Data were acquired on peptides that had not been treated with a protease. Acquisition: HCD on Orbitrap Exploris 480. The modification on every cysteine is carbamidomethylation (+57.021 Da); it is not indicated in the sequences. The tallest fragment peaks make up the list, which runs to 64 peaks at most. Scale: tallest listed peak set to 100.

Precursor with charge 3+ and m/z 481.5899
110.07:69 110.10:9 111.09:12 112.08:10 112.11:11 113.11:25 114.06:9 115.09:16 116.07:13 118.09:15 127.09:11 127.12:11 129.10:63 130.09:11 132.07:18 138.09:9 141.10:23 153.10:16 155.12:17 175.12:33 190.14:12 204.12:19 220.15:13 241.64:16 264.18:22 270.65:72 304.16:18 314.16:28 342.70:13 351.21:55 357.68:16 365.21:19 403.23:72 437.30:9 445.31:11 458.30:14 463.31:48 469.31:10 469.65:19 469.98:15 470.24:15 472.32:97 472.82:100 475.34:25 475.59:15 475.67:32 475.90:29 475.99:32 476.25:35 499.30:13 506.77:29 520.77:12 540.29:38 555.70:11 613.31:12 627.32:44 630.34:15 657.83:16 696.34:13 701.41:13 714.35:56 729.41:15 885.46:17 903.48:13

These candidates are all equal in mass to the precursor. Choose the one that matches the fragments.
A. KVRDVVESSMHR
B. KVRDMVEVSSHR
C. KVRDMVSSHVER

(C)
A count of matched b and y ions gives 3 for A, 8 for B and 16 for C.

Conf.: 99%
Assignments: 110.07 -> imm H, 175.12 -> y1, 241.64 -> b4-NH3++, 270.65 -> y4++, 304.16 -> y2, 314.16 -> y5++, 357.68 -> y6++, 365.21 -> b6++, 403.23 -> y3, 475.59 -> precursor-H2O+++, 499.30 -> b4, 520.77 -> b9++, 540.29 -> y4, 613.31 -> b5-NH3, 627.32 -> y5, 630.34 -> b5, 657.83 -> y11++, 696.34 -> y6-H2O, 701.41 -> a6, 714.35 -> y6, 729.41 -> b6, 885.46 -> b8-H2O, 903.48 -> b8